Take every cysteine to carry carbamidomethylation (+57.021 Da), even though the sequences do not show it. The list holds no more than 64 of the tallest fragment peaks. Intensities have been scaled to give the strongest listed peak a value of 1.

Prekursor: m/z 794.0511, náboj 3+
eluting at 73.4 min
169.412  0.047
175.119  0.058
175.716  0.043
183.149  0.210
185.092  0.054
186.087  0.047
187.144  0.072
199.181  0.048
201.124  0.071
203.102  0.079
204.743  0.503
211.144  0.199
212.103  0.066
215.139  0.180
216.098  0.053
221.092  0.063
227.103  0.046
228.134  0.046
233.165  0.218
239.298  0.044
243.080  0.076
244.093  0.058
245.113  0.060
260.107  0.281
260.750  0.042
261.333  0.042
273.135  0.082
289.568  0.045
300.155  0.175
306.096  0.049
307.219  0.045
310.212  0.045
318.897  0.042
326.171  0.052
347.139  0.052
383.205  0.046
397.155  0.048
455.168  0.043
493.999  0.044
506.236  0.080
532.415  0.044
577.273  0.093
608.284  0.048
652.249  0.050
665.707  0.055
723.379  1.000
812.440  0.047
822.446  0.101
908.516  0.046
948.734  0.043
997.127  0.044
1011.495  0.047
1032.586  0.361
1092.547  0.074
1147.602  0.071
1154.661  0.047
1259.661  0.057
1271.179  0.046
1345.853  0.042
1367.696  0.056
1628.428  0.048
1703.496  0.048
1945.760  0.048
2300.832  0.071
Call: MQSYGMTTIGYDPLVPAHEAAK
Match probability: 90%
Alternatives: none
Elemental formula: C105H162N26O33S2
Error: +3.2 ppm
Explained intensity: 38%
Observed mass: 2379.131 Da
Order taken from the database: M1-Q2, Y4-I9, G10-Y11, P13-L14, P16-K22
Fragment assignments: {"723.379": "y7", "822.446": "y8", "1032.586": "y10", "1147.602": "y11", "1367.696": "y13", "260.107": "b2", "347.139": "b3", "201.124": "y2-NH3", "243.080": "b2-NH3", "310.212": "internal PLV", "326.171": "internal DPL", "506.236": "internal PAHEA", "577.273": "internal PAHEAA"}

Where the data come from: Protease for the digest: trypsin. The spectra were recorded on Q Exactive.